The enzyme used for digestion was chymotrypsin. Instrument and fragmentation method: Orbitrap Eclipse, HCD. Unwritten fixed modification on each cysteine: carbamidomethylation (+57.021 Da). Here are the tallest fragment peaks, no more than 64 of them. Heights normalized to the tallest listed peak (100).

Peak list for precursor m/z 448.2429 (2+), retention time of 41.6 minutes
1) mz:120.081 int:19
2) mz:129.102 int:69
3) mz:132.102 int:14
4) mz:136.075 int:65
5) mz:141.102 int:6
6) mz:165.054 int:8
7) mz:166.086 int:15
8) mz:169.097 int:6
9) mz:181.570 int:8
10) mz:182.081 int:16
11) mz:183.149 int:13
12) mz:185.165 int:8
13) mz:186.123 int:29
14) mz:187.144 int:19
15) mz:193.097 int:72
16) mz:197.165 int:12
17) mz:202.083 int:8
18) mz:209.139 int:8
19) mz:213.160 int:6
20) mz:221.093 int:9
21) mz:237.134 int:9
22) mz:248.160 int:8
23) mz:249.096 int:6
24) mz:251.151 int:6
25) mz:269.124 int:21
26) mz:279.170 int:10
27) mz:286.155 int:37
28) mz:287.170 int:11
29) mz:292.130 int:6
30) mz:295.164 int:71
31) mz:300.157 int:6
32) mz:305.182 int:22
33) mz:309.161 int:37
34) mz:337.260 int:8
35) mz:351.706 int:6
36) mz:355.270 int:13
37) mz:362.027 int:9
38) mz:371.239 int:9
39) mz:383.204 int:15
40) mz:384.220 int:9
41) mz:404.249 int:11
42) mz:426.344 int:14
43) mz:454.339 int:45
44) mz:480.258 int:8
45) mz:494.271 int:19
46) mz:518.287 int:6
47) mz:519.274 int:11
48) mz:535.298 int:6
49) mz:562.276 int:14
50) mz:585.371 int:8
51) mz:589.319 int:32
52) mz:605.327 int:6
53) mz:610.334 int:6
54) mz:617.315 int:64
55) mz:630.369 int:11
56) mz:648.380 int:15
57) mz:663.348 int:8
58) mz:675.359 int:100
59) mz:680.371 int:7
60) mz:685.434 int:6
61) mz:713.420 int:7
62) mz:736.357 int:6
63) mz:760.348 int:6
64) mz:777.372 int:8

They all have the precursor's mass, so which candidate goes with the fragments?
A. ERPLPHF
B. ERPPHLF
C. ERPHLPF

Answer: B
Matching b and y ions: 4 for A, 7 for B and 4 for C.

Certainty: very strong, 98%
Annotated peaks:
166.09 → y1
279.17 → y2
610.33 → y5
383.20 → b3
480.26 → b4
617.32 → b5
309.16 → b5^2
269.12 → b2-NH3
300.16 → b5-H2O^2
589.32 → a5
120.08 → imm F